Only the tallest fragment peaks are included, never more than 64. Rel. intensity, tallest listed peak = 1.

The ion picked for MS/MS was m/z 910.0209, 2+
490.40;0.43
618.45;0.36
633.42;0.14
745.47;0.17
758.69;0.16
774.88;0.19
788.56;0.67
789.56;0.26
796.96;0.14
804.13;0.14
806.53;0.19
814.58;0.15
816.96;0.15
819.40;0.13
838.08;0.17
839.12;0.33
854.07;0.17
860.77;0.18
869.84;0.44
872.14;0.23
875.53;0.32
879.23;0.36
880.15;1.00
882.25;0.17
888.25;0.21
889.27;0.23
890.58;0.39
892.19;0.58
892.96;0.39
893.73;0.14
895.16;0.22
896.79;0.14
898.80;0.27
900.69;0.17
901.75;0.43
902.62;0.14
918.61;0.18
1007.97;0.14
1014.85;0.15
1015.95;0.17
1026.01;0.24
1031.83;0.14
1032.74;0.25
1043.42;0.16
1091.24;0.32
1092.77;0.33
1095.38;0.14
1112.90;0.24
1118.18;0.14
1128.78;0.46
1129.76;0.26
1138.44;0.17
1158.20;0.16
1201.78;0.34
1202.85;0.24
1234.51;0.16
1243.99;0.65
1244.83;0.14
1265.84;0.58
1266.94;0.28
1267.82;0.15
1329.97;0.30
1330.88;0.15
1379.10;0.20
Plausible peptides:
1. AAAVQIHNLLGIQPFAR | 0.99
Theoretical neutral mass: 1818.0264 Da | Error: +0.4 ppm | Matched intensity: 32% | Bonds covered: 8 of 16 | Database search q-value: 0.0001 | Neutral mass: 1818.027 Da
Annotation:
490.40	y4
618.45	y5
788.56	y7
1014.85	y9
1128.78	y10
1265.84	y11
839.12	y15++
918.61	b9
1031.83	b10
1201.78	b12
1329.97	b13
900.69	b9-H2O
789.56	y7 M+1
1129.76	y10 M+1
1202.85	b12 M+1
1266.94	y11 M+1
1330.88	b13 M+1

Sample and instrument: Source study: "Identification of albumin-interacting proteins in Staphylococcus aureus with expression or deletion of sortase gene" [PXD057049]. Material from Staphylococcus aureus was analysed. Sample conditions: genotype: wild type; treatment: albumin bait; extract: albumin pull-down. Proteolysis was carried out with trypsin. MS/MS on LTQ Orbitrap Elite, fragmentation by CID. Fragment tolerance: 0.5 m/z.